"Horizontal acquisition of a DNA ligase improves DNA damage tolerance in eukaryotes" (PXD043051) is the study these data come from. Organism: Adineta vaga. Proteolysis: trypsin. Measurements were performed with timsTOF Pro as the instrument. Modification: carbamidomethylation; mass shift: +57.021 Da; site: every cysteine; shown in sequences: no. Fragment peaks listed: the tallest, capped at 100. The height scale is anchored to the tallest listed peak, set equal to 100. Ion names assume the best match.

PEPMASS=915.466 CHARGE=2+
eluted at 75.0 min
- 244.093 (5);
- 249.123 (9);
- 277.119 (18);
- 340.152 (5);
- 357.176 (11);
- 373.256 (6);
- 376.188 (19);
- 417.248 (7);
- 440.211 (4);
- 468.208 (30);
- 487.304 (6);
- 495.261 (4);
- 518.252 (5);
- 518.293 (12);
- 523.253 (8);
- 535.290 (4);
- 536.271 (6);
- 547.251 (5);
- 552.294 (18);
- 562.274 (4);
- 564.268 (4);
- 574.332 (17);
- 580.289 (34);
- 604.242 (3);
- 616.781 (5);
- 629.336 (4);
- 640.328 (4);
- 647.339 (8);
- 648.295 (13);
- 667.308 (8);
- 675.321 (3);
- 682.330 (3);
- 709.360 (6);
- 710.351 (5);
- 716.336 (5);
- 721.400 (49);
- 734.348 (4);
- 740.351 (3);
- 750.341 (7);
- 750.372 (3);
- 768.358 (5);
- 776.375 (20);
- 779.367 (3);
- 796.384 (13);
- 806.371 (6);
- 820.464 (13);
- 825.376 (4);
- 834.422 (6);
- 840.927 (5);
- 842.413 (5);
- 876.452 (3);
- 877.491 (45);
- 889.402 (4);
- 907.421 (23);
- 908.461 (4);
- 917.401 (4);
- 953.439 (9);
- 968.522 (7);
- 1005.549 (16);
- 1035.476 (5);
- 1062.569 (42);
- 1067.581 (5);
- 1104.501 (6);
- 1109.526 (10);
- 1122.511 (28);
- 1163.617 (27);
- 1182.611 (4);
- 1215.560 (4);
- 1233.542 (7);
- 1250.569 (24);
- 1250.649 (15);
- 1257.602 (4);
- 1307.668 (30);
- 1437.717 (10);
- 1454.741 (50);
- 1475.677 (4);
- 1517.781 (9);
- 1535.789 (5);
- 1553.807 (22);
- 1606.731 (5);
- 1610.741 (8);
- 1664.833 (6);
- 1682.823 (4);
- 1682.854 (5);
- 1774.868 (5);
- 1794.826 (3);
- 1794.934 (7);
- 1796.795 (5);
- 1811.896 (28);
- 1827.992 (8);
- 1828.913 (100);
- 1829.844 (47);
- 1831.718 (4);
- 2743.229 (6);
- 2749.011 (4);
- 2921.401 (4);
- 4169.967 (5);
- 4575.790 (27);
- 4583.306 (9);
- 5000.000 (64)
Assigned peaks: y3 = 373.26, y4 = 487.30, y5 = 574.33, y6 = 721.40, y7 = 820.46, y8 = 877.49, y9 = 1005.55, y10 = 1062.57, y11 = 1163.62, y12 = 1250.65, y13 = 1307.67, y14 = 1454.74, y15 = 1553.81, y16 = 1682.85, b2 = 277.12, b3 = 376.19, b4 = 523.25, b6 = 667.31, b7 = 768.36, b8 = 825.38, b9 = 953.44, b11 = 1109.53, y14-NH3 = 1437.72, y15-H2O = 1535.79, y16-H2O = 1664.83, b7-H2O = 750.34, a2 = 249.12, a4 = 495.26
Best candidate: FEVFGSTGQGVFSNVVR (very strong)
Modifications: none
Monoisotopic mass: 1828.9108 Da
Intensity explained: 38%
Cleavages seen: 14 of 16
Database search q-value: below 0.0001
Precursor neutral mass: 1828.917 Da